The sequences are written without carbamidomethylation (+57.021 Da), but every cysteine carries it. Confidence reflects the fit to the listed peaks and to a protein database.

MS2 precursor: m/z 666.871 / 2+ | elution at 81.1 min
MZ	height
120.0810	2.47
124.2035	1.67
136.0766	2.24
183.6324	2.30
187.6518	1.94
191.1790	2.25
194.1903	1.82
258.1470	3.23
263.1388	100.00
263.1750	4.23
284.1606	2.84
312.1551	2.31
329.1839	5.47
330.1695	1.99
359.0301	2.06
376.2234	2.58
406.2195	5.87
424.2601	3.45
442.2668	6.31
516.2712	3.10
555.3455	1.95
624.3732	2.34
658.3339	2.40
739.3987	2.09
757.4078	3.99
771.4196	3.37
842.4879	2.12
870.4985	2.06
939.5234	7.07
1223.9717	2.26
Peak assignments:
- imm(F), 120.0810
- b(3), 258.1470
- y(2), 263.1388
- int. GSLA, 329.1839
- y(3), 376.2234
- b(5)-18, 424.2601
- b(5), 442.2668
- b(6), 555.3455
- b(8), 771.4196
- b(9), 870.4985
- b(10)-18, 939.5234
Top hit: IGSLAITDVSLPF
Chance of being right: 0.98
PTMs: none; Molecular formula: C62H101N13O19; Calculated mass: 1331.7337 Da; Bond coverage: 7 of 12; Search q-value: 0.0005; Protein: Glucoamylase (glaA, P36914); Protein positions: 364-376; Protein's organism: Aspergillus oryzae; Specificity: one end was not made by the enzyme

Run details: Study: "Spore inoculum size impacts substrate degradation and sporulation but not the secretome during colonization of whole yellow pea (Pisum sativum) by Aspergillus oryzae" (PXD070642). Organisms in this study: Lathyrus oleraceus and Aspergillus oryzae RIB40. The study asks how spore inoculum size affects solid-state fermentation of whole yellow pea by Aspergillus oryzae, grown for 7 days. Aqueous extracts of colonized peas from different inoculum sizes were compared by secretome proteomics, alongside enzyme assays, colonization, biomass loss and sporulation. Aqueous extracts of colonized peas; SDC lysis, TCEP/CAA reduction-alkylation, Lys-C/trypsin digestion, C18 cleanup; nanoLC C18 85 min gradient, Orbitrap Exploris 480 DDA HCD, technical triplicates. Conditions of this sample: material: aqueous extract of colonized pea; time: 7 days; medium: whole yellow pea (solid-state fermentation). Enzyme used for proteolysis: trypsin. The instrument was Orbitrap Exploris 480.